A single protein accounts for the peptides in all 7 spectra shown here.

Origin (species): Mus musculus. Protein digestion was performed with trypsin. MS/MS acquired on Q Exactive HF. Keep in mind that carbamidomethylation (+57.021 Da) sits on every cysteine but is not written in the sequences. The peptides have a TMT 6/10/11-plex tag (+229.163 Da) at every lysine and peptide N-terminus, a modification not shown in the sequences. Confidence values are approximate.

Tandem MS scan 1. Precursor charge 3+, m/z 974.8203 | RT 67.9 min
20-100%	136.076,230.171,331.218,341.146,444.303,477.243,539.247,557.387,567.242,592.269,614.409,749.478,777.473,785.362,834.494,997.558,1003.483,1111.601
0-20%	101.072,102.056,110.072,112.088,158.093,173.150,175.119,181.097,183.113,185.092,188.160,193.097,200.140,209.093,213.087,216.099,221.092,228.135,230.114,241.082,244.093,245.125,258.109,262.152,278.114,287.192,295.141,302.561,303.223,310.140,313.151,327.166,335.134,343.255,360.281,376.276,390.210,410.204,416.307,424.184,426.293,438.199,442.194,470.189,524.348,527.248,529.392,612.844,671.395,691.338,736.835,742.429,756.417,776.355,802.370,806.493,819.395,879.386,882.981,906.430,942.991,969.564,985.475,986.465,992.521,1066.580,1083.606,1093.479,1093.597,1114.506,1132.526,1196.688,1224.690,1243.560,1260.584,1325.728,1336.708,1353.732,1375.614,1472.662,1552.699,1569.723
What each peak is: [(1003.483, "y9"), (477.243, "y4"), (834.494, "b6"), (136.076, "Imm-Y"), (1111.601, "b8"), (614.409, "b4"), (557.387, "b3"), (444.303, "b2"), (777.473, "b5"), (785.362, "y14^2"), (230.171, "whole tag"), (997.558, "b7"), (567.242, "internal PPDQE"), (749.478, "a5"), (341.146, "internal PDQ"), (592.269, "y5"), (331.218, "b1"), (438.199, "internal PPDQ"), (1569.723, "y14"), (310.140, "internal PPD"), (969.564, "a7"), (213.087, "internal PD"), (470.189, "internal PDQE"), (175.119, "y1"), (1224.690, "b9"), (1353.732, "b10"), (1243.560, "y11-17"), (1260.584, "y11"), (193.097, "internal GY-28"), (1472.662, "y13"), (691.338, "y6"), (313.151, "internal PSQ"), (1375.614, "y12"), (1132.526, "y10"), (101.072, "Imm-Q"), (1083.606, "a8"), (906.430, "y8"), (416.307, "a2"), (529.392, "a3"), (278.114, "internal YN"), (986.465, "y9-17"), (295.141, "internal PSQ-18"), (230.114, "internal QE-28"), (985.475, "y9-18"), (200.140, "internal NI-28"), (221.092, "internal GY"), (819.395, "y7"), (245.125, "y2-17"), (410.204, "y7^2"), (262.152, "y2"), (185.092, "internal PS"), (258.109, "internal QE"), (244.093, "internal DQ"), (1196.688, "a9"), (303.223, "a1"), (216.099, "internal SQ"), (390.210, "y3"), (228.135, "internal NI"), (736.835, "y13^2"), (776.355, "y14-18^2"), (442.194, "internal QEPS"), (1552.699, "y14-17"), (335.134, "internal GYN"), (426.293, "b2-18"), (527.248, "internal PSQVD"), (1114.506, "y10-18"), (112.088, "Imm-R-17"), (158.093, "y1-17"), (802.370, "y7-17"), (1325.728, "a10"), (1093.597, "b8-18"), (1336.708, "b10-17"), (102.056, "Imm-E")]
Hits:
#1 TLLGYGYNIEPPDQEPSQVDSQSR 99%

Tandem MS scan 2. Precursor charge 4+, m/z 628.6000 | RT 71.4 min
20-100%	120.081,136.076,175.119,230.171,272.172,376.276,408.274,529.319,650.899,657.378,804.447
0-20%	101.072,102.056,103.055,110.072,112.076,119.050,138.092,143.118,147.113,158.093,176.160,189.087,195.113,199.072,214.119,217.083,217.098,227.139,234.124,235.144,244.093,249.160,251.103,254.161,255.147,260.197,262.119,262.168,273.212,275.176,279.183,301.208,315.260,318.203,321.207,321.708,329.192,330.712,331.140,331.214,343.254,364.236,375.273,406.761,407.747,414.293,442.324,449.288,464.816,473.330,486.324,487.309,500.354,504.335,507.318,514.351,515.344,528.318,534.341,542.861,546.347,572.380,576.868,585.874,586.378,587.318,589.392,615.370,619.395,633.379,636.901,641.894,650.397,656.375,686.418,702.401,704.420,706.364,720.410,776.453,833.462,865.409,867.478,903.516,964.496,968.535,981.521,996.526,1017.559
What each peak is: [(120.081, "Imm-F"), (272.172, "y2"), (230.171, "whole tag"), (650.899, "b8^2"), (136.076, "Imm-Y"), (408.274, "b3^2"), (175.119, "y1"), (686.418, "b9^2"), (586.378, "b7^2"), (464.816, "b4^2"), (542.861, "b6^2"), (514.351, "b5^2"), (102.056, "Imm-E"), (101.072, "Imm-Q"), (255.147, "y2-17"), (343.254, "b1"), (641.894, "b8-18^2"), (865.409, "y7"), (158.093, "y1-17"), (587.318, "y5"), (254.161, "y2-18"), (315.260, "a1")]
Hits:
#1 LKDIVGSEAFQDYVTDPR 90%

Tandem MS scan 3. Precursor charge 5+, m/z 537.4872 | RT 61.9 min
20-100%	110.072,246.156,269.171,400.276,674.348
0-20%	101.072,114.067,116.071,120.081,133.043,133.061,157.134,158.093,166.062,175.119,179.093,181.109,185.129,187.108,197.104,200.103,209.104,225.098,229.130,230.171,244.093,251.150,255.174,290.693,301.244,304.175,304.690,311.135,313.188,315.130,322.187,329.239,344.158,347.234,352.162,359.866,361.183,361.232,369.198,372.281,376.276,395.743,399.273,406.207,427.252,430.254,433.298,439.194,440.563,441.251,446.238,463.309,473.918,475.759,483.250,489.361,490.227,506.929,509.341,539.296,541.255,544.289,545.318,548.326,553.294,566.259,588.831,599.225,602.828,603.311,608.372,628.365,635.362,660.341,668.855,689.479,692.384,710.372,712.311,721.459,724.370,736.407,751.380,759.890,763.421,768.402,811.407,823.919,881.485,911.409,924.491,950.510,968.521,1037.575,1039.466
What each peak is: [(110.072, "Imm-H"), (246.156, "y2"), (400.276, "b2"), (269.171, "b3^2"), (674.348, "y6"), (811.407, "y7"), (329.239, "b1"), (304.690, "b4^2"), (175.119, "y1"), (660.341, "b10^2"), (603.311, "y5"), (230.171, "whole tag"), (101.072, "Imm-Q"), (440.563, "b10^3"), (209.104, "internal AH"), (724.370, "b11^2"), (608.372, "b4"), (759.890, "b12^2"), (553.294, "b8^2"), (483.250, "b11^3"), (924.491, "y8"), (244.093, "internal DQ"), (157.134, "internal AL-28"), (158.093, "y1-17"), (301.244, "a1"), (823.919, "b13^2"), (361.232, "b5^2"), (361.183, "y3"), (229.130, "y2-17"), (406.207, "y7^2"), (181.109, "internal AH-28"), (372.281, "a2"), (602.828, "b9^2"), (721.459, "b5"), (544.289, "b8-18^2"), (1037.575, "y9"), (197.104, "internal SH-28"), (950.510, "b7-18"), (200.103, "internal QA"), (881.485, "b6"), (506.929, "b12^3"), (490.227, "y4"), (185.129, "internal AL"), (509.341, "a3"), (322.187, "internal HAL"), (315.130, "internal DQA"), (441.251, "b6^2"), (133.043, "Imm-C(cam)"), (968.521, "b7"), (475.759, "b7-18^2"), (369.198, "b8^3"), (225.098, "internal SH"), (251.150, "internal LH"), (344.158, "y3-17"), (352.162, "internal HVD"), (751.380, "b12-17^2"), (439.194, "internal SHVD"), (313.188, "internal AQL")]
Hits:
#1 VAHALCSHVDQAQLLHALEDAR 99%

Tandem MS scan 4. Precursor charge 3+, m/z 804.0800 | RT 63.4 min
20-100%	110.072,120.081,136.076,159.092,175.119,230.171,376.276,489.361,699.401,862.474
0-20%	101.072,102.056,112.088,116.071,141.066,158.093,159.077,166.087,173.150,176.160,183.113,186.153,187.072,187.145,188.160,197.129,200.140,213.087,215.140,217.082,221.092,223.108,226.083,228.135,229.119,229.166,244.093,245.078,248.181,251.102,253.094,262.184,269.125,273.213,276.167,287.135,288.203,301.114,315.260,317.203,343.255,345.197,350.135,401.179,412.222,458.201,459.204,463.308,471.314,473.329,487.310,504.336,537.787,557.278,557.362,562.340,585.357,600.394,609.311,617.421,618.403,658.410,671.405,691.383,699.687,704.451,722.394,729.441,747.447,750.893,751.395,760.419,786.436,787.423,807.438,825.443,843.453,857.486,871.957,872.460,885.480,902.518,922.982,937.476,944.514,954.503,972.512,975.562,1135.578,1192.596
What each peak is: [(230.171, "whole tag"), (376.276, "y1"), (136.076, "Imm-Y"), (699.401, "b4"), (489.361, "y2"), (862.474, "y5"), (159.092, "Imm-W"), (972.512, "b6"), (618.403, "y3"), (343.255, "b1"), (747.447, "y4"), (885.480, "b5"), (585.357, "b3"), (954.503, "b6-18"), (471.314, "b2"), (857.486, "a5"), (671.405, "a4"), (315.260, "a1"), (187.072, "internal GE"), (301.114, "internal GEN"), (200.140, "internal NI-28"), (223.108, "internal SY-28"), (244.093, "internal EN"), (729.441, "y4-18"), (226.083, "internal EN-18"), (102.056, "Imm-E"), (944.514, "a6"), (221.092, "internal YG"), (159.077, "internal GE-28"), (245.078, "internal DE"), (600.394, "y3-18"), (217.082, "internal DE-28"), (228.135, "internal NI"), (229.119, "internal ID"), (101.072, "Imm-Q"), (251.102, "internal SY"), (975.562, "y6"), (557.362, "a3"), (350.135, "internal YGE"), (1192.596, "b8"), (1135.578, "b7")]
Hits:
#1 IQNNWSYGENIDEELK 90%

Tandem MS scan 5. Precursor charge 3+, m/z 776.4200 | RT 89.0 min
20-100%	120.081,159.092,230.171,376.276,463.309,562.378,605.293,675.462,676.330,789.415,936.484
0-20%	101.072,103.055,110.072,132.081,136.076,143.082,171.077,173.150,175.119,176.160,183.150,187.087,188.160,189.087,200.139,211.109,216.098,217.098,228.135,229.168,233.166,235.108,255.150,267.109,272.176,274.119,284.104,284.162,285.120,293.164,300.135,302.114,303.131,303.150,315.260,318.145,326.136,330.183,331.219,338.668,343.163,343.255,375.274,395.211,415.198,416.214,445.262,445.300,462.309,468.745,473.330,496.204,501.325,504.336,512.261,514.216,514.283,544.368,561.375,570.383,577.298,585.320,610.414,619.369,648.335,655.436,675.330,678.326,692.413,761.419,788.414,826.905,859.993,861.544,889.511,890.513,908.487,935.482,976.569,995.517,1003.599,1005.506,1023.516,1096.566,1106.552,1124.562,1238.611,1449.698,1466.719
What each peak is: [(789.415, "b5"), (463.309, "y2"), (562.378, "y3"), (676.330, "b4"), (159.092, "Imm-W"), (120.081, "Imm-F"), (230.171, "whole tag"), (376.276, "y1"), (936.484, "b6"), (675.462, "y4"), (605.293, "b3"), (761.419, "y11-17^2"), (648.335, "a4"), (1466.719, "b11"), (1023.516, "b7"), (861.544, "y5"), (908.487, "a6"), (577.298, "a3"), (302.114, "internal DW"), (976.569, "y6"), (228.135, "internal NL"), (445.262, "b2"), (1005.506, "b7-18"), (1238.611, "b9"), (216.098, "internal TN"), (331.219, "b1"), (171.077, "internal ST-18"), (274.119, "internal DW-28"), (1106.552, "b8-18"), (200.139, "internal NL-28"), (343.163, "internal NLD"), (235.108, "internal FS"), (303.131, "internal STN"), (1124.562, "b8"), (189.087, "internal ST"), (217.098, "internal FS-18"), (995.517, "a7"), (1449.698, "b11-17"), (544.368, "y3-18"), (416.214, "internal STNL"), (415.198, "internal LDW"), (445.300, "y2-18"), (285.120, "internal STN-18"), (1096.566, "a8")]
Hits:
#1 TNCALFSTNLDWLVSK 90%

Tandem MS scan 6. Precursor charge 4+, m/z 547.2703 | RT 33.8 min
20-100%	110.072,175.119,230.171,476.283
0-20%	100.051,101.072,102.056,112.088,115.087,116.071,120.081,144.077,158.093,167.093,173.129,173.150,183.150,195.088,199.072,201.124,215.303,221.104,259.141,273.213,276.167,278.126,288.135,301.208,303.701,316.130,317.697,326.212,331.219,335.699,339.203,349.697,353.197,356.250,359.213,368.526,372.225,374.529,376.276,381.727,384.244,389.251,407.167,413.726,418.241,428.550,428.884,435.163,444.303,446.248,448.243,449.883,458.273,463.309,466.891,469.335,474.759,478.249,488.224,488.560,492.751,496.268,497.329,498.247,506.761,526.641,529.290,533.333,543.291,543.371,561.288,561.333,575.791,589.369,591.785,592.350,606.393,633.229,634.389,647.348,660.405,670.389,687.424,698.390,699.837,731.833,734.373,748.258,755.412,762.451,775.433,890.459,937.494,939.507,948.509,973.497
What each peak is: [(110.072, "Imm-H"), (476.283, "y4"), (230.171, "whole tag"), (175.119, "y1"), (497.329, "b3-64"), (660.405, "y6"), (384.244, "b2-64"), (448.243, "b2"), (589.369, "y5"), (259.141, "y2-17"), (301.208, "b1"), (634.389, "b4-64"), (775.433, "y7"), (158.093, "y1-17"), (389.251, "y3"), (173.129, "internal LS-28"), (561.333, "b3"), (167.093, "internal GH-28"), (276.167, "y2"), (890.459, "y8"), (533.333, "a3"), (698.390, "b4"), (101.072, "Imm-Q"), (201.124, "internal LS"), (973.497, "y9-64"), (195.088, "internal GH"), (506.761, "b7^2"), (273.213, "a1"), (948.509, "b7-64"), (349.697, "b4^2"), (112.088, "Imm-R-17"), (762.451, "b5-64"), (413.726, "b5^2"), (372.225, "y3-17"), (102.056, "Imm-E"), (478.249, "b6^2"), (670.389, "a4"), (458.273, "y4-18"), (498.247, "b7-17^2")]
Hits:
#1 AM[Oxidation]LHQEGHM[Oxidation]DDALSLTR 99%

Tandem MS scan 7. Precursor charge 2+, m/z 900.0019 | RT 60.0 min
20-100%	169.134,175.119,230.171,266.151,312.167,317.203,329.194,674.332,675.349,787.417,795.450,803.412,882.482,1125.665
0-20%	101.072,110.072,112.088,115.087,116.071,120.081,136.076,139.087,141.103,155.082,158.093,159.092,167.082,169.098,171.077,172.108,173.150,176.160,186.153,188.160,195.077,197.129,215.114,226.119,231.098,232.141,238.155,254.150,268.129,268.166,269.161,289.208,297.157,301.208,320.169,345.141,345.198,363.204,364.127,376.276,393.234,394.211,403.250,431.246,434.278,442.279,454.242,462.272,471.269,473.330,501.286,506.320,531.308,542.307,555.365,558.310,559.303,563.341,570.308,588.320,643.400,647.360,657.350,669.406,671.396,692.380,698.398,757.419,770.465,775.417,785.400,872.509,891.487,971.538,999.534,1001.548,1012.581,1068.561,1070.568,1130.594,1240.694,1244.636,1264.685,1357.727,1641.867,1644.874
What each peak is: [(230.171, "whole tag"), (674.332, "b4"), (175.119, "y1"), (787.417, "b5"), (317.203, "b1"), (329.194, "y3"), (312.167, "y3-17"), (1125.665, "y10"), (669.406, "y6"), (289.208, "a1"), (1244.636, "b9"), (563.341, "y10^2"), (158.093, "y1-17"), (431.246, "b2"), (442.279, "y4"), (1012.581, "y9"), (112.088, "Imm-R-17"), (1001.548, "b7"), (559.303, "b3"), (891.487, "precursor-17^2"), (345.141, "internal TEN"), (101.072, "Imm-Q"), (1130.594, "b8"), (232.141, "y2"), (531.308, "a3"), (268.166, "internal LPG"), (215.114, "y2-17"), (1240.694, "y11"), (1357.727, "b10"), (555.365, "y5"), (403.250, "a2")]
Hits:
#1 SNQDLITENLLPGR 99%

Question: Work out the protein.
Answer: Ryanodine receptor 1 (Ryr1, E9PZQ0).